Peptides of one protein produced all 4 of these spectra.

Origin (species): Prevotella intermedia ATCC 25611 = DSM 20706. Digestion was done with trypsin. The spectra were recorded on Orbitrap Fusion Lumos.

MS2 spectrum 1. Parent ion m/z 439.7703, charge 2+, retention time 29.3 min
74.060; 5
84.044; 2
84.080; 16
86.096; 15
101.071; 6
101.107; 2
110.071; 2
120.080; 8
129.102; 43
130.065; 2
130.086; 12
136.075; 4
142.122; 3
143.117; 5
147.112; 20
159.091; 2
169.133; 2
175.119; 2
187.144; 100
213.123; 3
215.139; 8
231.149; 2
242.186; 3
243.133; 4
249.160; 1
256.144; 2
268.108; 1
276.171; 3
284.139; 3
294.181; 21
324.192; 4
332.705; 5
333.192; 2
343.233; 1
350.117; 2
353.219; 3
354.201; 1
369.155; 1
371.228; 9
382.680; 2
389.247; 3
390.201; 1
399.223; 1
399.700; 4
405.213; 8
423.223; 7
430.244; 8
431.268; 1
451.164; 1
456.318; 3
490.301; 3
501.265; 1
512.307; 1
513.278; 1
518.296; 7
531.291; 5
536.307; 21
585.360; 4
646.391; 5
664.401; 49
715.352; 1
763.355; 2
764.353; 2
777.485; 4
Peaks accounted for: y1 +K 147.11, y2 +F 294.18, y3 +E 423.22, y4 +L 536.31, y5 +K 664.40, y5(2+) 332.71, y6 +I 777.49, y6(2+) 389.25, b2 +TI 215.14, b3 +K 343.23, b4 +L 456.32, b5 +E 585.36, y1-H2O 129.10, y1-NH3 130.09, y2-H2O 276.17, y3-H2O 405.21, y4-H2O 518.30, y5-H2O 646.39, y5-NH3(2+) 324.19, a1 74.06, a2 187.14, int. IK 242.19, int. LE 243.13, int. KLE-H2O 353.22, int. KLE 371.23, int. LEF 390.20, imm E-H2O 84.04, imm K-NH3 84.08, imm L/I 86.10, imm K 101.11, imm F 120.08
Best match: TIKLEFK
Confidence in the match: 0.99

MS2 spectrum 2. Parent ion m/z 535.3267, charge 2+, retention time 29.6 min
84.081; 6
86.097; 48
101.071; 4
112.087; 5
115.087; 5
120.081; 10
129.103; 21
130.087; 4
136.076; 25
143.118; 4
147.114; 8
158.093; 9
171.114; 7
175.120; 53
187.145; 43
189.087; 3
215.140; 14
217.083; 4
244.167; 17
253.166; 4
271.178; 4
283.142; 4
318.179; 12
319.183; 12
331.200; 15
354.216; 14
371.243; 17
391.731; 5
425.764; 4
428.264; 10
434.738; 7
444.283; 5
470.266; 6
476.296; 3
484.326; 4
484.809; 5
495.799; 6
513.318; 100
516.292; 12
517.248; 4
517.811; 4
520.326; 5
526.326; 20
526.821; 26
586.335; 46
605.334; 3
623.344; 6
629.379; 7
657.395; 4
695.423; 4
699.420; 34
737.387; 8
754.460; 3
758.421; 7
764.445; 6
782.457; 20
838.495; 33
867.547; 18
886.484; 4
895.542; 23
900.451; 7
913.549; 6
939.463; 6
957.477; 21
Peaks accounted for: y1 +R 175.12, y5 586.34, y6 +L 699.42, y7(2+) +R 428.26, y8(2+) +I 484.81, b2 +TI 215.14, b3 +R 371.24, b4 +L 484.33, b6 +PN 695.42, b7 +S 782.46, b7(2+) 391.73, b8 +L 895.54, y1-NH3 158.09, y2-NH3 271.18, y7-NH3 838.50, y8-NH3(2+) 476.30, b3-NH3 354.22, b7-H2O 764.45, a2 187.15, a7 754.46, a8 867.55, prec-H2O(2+) 526.33, prec-NH3(2+) 526.82, imm L/I 86.10, imm R-NH3 112.09
Best match: TIRLPNSLR
Confidence in the match: 0.99
Looks chimeric with: IAQEIGLGNR, charge 2, m/z 535.80; its peaks: y5 516.29, y6 629.38, y7 758.42, y8 886.48

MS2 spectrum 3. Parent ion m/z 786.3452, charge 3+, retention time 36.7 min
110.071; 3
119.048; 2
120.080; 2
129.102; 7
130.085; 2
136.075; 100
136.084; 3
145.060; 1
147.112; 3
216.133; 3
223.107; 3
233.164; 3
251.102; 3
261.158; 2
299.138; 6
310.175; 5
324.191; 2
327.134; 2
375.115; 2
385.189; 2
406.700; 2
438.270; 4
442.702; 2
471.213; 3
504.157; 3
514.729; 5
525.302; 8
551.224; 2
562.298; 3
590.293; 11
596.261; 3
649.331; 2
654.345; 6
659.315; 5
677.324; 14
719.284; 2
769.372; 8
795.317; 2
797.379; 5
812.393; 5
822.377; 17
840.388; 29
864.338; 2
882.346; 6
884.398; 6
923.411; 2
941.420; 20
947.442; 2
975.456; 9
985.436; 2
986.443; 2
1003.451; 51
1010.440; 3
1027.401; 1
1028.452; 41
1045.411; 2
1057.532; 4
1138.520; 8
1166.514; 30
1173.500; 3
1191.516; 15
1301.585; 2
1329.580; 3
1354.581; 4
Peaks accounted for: y1 +K 147.11, y2 +Y 310.18, y3 +K 438.27, y4 +S 525.30, y5 +E 654.35, y6 +D 769.37, y6(2+) 385.19, y7 +D 884.40, y7(2+) 442.70, y8 +G 941.42, y8(2+) 471.21, y9 +S 1028.45, y9(2+) 514.73, y10 +Y 1191.52, y10(2+) 596.26, y11 +Y 1354.58, b3 +[Gln->pyro-Glu]-QLV 324.19, b5 +EH 590.29, b6 +S 677.32, b7 +Y 840.39, b8 +Y 1003.45, b9 +Y 1166.51, b10 +Y 1329.58, y1-H2O 129.10, y1-NH3 130.09, y8-H2O 923.41, y9-H2O 1010.44, y10-H2O 1173.50, b6-H2O 659.32, b7-H2O 822.38, b8-H2O 985.44, a5 562.30, a6 649.33, a7 812.39, a8 975.46, a9 1138.52, a10 1301.59, int. SG 145.06, int. SK 216.13, int. SY-CO 223.11, int. SY 251.10, int. YY-CO 299.14, int. YY 327.13, int. SGDD 375.12, int. HSYY 551.22, imm H 110.07, imm Y 136.08, b8-H2O 13C 986.44
Best match: [Gln->pyro-Glu]-QLVEHSYYYYSGDDESKYK
Confidence in the match: 0.99

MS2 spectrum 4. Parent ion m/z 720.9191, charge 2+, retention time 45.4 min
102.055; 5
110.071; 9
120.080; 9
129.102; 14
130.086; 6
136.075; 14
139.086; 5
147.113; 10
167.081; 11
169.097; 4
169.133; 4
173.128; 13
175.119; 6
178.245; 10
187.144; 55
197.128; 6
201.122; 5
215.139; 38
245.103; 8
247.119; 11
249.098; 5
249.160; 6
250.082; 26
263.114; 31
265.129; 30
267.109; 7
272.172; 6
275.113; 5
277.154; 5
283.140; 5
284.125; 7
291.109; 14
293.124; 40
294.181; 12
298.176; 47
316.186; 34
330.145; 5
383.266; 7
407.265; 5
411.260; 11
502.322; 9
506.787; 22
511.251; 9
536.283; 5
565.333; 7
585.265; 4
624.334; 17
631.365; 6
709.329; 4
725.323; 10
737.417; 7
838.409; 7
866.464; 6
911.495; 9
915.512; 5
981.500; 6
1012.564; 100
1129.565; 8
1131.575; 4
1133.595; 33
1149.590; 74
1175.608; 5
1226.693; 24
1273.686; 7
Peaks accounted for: y1 +K 147.11, y4 +LIE 502.32, y5 +E 631.37, y8 +ANV 915.51, y9 +P 1012.56, y9(2+) 506.79, y11 +TI 1226.69, b2 +TI 215.14, b3 +T 316.19, y1-H2O 129.10, y1-NH3 130.09, b2-H2O 197.13, b3-H2O 298.18, b4-H2O 411.26, a2 187.14, int. PAN 283.14, int. PANVE 511.25, int. PANVEL 624.33, imm E 102.06
Best match: TITIPANVELIEK
Confidence in the match: 0.99

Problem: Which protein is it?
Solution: Uncharacterized protein (CUB97_08005, A0A2D3M5J7).

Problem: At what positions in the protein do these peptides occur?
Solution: TIRLPNSLR (238-246), TITIPANVELIEK (261-273), TIKLEFK (460-466), QLVEHSYYYYSGDDESKYK (537-555).

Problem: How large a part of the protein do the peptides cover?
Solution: Covered residues: 48/651 (7%).